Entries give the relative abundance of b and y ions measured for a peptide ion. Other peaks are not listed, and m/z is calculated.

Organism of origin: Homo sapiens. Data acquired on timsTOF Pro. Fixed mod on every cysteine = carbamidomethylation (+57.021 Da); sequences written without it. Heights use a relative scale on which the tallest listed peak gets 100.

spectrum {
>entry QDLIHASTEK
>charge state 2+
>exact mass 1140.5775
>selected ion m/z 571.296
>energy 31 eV
mass | rel. int. | assignment
:--- | :--- | :---
276.155 | 81 | y2
377.203 | 65 | y3
464.235 | 32 | y4
535.272 | 48 | y5
672.331 | 100 | y6
678.357 | 58 | b6
785.415 | 75 | y7
898.499 | 32 | y8
}

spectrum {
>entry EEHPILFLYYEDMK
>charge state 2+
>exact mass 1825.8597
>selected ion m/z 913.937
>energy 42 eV
mass | rel. int. | assignment
:--- | :--- | :---
396.151 | 100 | b3
522.223 | 56 | y4
606.288 | 78 | b5
719.372 | 40 | b6
848.349 | 56 | y6
866.441 | 49 | b7
961.434 | 65 | y7
979.525 | 7 | b8
1108.502 | 20 | y8
1142.588 | 35 | b9
1221.586 | 36 | y9
1431.723 | 21 | y11
}

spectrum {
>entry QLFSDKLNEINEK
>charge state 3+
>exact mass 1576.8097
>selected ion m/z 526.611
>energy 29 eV
mass | rel. int. | assignment
:--- | :--- | :---
389.218 | 51 | b3
390.198 | 48 | y3
494.277 | 23 | y8^2+
503.282 | 47 | y4
595.307 | 59 | y10^2+
632.325 | 60 | y5
668.841 | 71 | y11^2+
725.383 | 27 | y12^2+
746.368 | 100 | y6
859.452 | 59 | y7
}

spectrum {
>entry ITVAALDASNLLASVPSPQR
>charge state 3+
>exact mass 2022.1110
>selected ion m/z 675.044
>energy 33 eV
mass | rel. int. | assignment
:--- | :--- | :---
584.315 | 100 | y5
683.383 | 90 | y6
770.416 | 71 | y7
841.453 | 85 | y8
955.521 | 59 | y19^2+
956.505 | 20 | b10
}

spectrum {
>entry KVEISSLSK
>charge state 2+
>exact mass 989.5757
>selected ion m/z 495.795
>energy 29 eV
mass | rel. int. | assignment
:--- | :--- | :---
234.145 | 49 | y2
347.229 | 52 | y3
357.213 | 42 | b3
434.261 | 52 | y4
521.293 | 70 | y5
634.377 | 41 | y6
644.361 | 48 | b6
757.445 | 38 | b7
763.420 | 66 | y7
844.477 | 26 | b8
862.488 | 100 | y8
}

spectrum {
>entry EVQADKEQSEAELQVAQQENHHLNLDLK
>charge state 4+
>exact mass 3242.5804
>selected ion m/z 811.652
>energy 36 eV
mass | rel. int. | assignment
:--- | :--- | :---
488.308 | 25 | y4
543.241 | 97 | b5
608.278 | 41 | b11^2+
672.799 | 59 | b12^2+
715.435 | 71 | y6
780.400 | 18 | y13^2+
800.378 | 60 | b7
829.934 | 31 | y14^2+
852.494 | 62 | y7
893.963 | 76 | y15^2+
928.437 | 24 | b8
989.553 | 89 | y8
1006.482 | 78 | b18^2+
1015.469 | 29 | b9
1050.545 | 100 | y18^2+
1215.549 | 42 | b11
1344.591 | 55 | b12
1457.675 | 90 | b13
}

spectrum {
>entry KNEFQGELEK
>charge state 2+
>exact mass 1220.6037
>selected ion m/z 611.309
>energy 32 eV
mass | rel. int. | assignment
:--- | :--- | :---
372.188 | 71 | b3
389.239 | 59 | y3
518.282 | 31 | y4
519.256 | 23 | b4
575.304 | 100 | y5
647.315 | 83 | b5
703.362 | 62 | y6
704.336 | 35 | b6
833.379 | 88 | b7
850.430 | 86 | y7
946.463 | 84 | b8
979.473 | 43 | y8
1075.505 | 44 | b9
1093.516 | 53 | y9
}

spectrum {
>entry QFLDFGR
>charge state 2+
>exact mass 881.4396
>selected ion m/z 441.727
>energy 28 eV
mass | rel. int. | assignment
:--- | :--- | :---
379.209 | 100 | y3
494.236 | 49 | y4
607.320 | 67 | y5
708.335 | 44 | b6
754.388 | 78 | y6
}

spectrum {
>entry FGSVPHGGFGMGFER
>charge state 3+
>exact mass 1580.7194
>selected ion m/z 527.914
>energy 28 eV
mass | rel. int. | assignment
:--- | :--- | :---
391.198 | 24 | b4
451.230 | 36 | y3
508.251 | 56 | y4
547.745 | 44 | y10^2+
596.272 | 100 | y11^2+
645.806 | 55 | y12^2+
689.322 | 79 | y13^2+
696.313 | 33 | y6
717.833 | 48 | y14^2+
843.382 | 21 | y7
900.403 | 60 | y8
943.442 | 49 | b10
957.425 | 36 | y9
1094.484 | 14 | y10
1191.536 | 12 | y11
}